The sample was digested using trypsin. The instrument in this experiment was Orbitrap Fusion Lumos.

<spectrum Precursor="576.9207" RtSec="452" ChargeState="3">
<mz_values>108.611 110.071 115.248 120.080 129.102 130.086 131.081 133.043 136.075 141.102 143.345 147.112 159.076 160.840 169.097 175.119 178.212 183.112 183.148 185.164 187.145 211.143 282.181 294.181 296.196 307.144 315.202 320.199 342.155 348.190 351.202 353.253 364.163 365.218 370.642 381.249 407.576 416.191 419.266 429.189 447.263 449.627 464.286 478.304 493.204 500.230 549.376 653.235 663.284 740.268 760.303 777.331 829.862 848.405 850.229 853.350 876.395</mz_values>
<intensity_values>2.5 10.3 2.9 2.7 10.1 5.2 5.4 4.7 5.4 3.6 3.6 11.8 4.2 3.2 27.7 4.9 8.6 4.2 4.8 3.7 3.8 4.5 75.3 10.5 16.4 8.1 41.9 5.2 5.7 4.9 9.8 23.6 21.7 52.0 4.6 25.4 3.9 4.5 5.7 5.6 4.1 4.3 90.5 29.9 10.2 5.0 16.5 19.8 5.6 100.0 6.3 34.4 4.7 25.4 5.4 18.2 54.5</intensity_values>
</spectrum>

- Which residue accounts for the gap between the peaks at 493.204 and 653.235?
  For a gap of 160.031, the match is cysteine (C) with carbamidomethylation, with residue mass 160.031.

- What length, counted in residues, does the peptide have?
  Length: 15 residues.

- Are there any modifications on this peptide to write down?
  Yes, specifically carbamidomethylation on C11 and carbamidomethylation on C14.

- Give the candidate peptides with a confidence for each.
  ASGFHYNVLSC[+57.0215]EGC[+57.0215]K [0.99]

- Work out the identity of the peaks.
  740.268: y6 | 876.395: b8 | 777.331: b7 | 848.405: a8 | 364.163: y3 | 653.235: y5 | 853.350: y7 | 147.112: y1 | 110.071: imm H | 493.204: y4 | 129.102: y1-18 | 307.144: y2 | 760.303: b7-17 | 342.155: GFH internal | 429.189: SGFH internal | 663.284: b6 | 131.081: a2 | 136.075: imm Y | 130.086: y1-17 | 500.230: b5 | 133.043: imm C(cam) | 370.642: y6^2 | 159.076: b2 | 120.080: imm F